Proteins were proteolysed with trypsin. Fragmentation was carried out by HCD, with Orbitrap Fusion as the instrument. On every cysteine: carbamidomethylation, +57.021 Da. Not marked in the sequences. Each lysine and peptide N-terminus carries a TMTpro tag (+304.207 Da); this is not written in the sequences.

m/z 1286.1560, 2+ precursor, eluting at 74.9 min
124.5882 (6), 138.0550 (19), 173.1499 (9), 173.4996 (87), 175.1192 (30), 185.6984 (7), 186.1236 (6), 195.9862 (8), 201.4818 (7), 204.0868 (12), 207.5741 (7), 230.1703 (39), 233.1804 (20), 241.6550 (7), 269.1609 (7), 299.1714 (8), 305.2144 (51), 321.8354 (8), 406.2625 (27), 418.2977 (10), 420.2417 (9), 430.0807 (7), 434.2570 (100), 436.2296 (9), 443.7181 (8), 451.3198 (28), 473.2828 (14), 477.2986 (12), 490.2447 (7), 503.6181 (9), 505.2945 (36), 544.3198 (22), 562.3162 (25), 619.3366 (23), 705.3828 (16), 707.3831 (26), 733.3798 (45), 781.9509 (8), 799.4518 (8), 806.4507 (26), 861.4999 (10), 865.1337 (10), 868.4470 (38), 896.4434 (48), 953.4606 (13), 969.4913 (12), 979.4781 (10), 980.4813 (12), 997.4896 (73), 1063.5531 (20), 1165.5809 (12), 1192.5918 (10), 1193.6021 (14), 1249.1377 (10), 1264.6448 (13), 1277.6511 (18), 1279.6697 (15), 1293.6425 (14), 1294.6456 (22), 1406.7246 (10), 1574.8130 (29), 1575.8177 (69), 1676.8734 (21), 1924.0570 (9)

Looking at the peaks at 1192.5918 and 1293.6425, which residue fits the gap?
Gap 101.0507: threonine (T), residue mass 101.0477.

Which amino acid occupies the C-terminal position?
Arginine (R)

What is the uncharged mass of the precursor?
Neutral mass = 2 × (m/z − 1.00728) = 2570.297 Da.

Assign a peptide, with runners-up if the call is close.
EAGGNYTPALTEQEVYAQVAR
Posterior probability: 99%
Competing matches: none in contention

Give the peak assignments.
175.1192 is y1, 299.1714 is int. AQV, 305.2144 is intact tag, 406.2625 is a1, 434.2570 is b1, 473.2828 is y4, 477.2986 is a2, 505.2945 is b2, 544.3198 is y5, 562.3162 is b3, 619.3366 is b4, 705.3828 is a5, 707.3831 is y6, 733.3798 is b5, 806.4507 is y7, 868.4470 is a6, 896.4434 is b6, 969.4913 is a7, 979.4781 is b7-H2O, 980.4813 is b7-H2O isotope, 997.4896 is b7, 1063.5531 is y9, 1165.5809 is b9, 1192.5918 is y10, 1193.6021 is y10 isotope, 1277.6511 is precursor-NH3++, 1293.6425 is y11, 1294.6456 is y11 isotope, 1406.7246 is y12, 1574.8130 is y14

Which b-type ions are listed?
b1, b2, b3, b4, b5, b6, b7 and b9.